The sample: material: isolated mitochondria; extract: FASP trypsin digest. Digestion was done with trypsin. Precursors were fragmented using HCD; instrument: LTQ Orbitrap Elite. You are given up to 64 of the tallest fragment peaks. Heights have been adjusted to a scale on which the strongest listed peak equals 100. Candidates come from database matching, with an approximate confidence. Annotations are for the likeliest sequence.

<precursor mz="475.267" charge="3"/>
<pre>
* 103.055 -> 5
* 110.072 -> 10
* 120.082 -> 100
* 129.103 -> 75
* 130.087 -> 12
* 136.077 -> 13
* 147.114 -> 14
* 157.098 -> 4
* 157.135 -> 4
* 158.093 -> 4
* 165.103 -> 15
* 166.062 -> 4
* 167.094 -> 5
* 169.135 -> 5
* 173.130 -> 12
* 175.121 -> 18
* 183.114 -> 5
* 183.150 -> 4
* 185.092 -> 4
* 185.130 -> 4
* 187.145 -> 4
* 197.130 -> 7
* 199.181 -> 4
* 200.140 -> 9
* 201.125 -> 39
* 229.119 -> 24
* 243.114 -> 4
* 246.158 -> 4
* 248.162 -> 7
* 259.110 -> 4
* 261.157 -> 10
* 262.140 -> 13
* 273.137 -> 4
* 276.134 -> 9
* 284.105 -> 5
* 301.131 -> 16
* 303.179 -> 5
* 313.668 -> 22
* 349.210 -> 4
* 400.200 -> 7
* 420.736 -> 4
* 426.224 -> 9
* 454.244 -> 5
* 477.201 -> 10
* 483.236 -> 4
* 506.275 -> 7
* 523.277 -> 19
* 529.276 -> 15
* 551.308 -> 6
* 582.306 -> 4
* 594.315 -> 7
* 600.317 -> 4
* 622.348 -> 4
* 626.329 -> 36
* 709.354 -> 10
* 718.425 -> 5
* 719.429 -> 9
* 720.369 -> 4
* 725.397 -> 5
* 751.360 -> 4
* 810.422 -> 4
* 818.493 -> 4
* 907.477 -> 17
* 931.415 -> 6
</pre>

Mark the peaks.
[(120.082, "immonium F"), (129.103, "y1-H2O"), (130.087, "y1-NH3"), (147.114, "y1"), (248.162, "y2"), (259.110, "b2-NH3"), (276.134, "b2"), (349.210, "y3"), (454.244, "y9 2+"), (551.308, "y5"), (622.348, "y6"), (810.422, "y8"), (907.477, "y9")]

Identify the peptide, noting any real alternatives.
FQLKPTSATTTTK (confidence 99%)

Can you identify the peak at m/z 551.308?
The signal at m/z 551.308 corresponds to y5, namely the last 5 residues (TTTTK), charge 1+.

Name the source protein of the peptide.
peptidyl-tRNA hydrolase (CAALFM_CR01570WA, Q5A9C1), residues 35 to 47.

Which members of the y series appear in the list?
y1, y2, y3, y5, y6, y8 and y9.

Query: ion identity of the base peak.
The signal at m/z 120.082 is annotated immonium F: the immonium ion of phenylalanine.